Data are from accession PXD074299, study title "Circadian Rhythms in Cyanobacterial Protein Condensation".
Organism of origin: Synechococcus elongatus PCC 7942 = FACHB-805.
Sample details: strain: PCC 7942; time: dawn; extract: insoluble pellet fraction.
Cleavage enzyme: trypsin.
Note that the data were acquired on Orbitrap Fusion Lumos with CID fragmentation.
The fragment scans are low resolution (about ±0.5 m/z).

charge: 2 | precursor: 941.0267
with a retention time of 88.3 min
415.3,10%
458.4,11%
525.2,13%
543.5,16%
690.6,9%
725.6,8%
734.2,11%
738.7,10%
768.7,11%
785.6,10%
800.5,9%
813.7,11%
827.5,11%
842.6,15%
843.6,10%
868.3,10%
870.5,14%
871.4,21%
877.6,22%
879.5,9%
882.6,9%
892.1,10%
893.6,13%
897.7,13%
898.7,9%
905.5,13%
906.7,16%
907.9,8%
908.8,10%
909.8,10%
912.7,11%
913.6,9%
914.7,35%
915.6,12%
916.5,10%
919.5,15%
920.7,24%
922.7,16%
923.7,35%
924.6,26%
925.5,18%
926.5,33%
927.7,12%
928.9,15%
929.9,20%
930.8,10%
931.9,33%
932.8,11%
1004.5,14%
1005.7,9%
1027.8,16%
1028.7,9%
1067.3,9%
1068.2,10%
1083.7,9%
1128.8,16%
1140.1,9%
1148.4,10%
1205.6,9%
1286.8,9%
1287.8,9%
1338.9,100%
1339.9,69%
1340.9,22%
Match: TEALQPLTLEQALNLAR (0.75)
Annotation:
ion	m/z
y12	1338.9
y12 13C	1339.9
y8	914.7
parent-H2O^2	931.9
y9	1027.8
y10	1128.8
b5	543.5
y8 13C	915.6
y13^2	734.2
b4	415.3
y7	785.6
y9 13C	1028.7